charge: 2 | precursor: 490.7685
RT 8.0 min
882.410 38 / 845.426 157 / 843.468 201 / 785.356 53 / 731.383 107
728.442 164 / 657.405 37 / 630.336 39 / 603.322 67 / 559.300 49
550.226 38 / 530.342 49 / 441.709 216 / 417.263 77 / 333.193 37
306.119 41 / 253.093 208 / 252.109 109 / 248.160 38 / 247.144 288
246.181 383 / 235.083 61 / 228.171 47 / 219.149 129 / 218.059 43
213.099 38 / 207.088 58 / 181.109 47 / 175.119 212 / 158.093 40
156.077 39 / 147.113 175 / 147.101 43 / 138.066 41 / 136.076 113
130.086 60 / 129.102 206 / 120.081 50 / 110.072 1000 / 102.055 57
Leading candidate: HDAQLAAVR
Estimated confidence: 0.99
Modifications: none | Precursor error: +2.6 ppm | Backbone bonds with an ion: 4 of 8 | Protein's organism: Chlamydomonas reinhardtii | Neutral mass: 979.522 Da | Residues whose order the peaks leave open: Q4-V8
Assigned peaks:
mz,ion
110.07,Imm-H
158.09,y1-17
175.12,y1
235.08,b2-18
253.09,b2
306.12,b3-18
657.41,y6
728.44,y7
843.47,y8
Apparently also in the isolation window: HNTAPTWR, charge 2, m/z 491.75; its peaks: b2 252.11, y4 559.30, y5 630.34, y6 731.38, y7 845.43

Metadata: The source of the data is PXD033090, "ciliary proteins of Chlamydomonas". Source organism: Chlamydomonas reinhardtii. The protein sample was treated with trypsin for digestion. The spectra come from Q Exactive HF, and fragmentation was by HCD.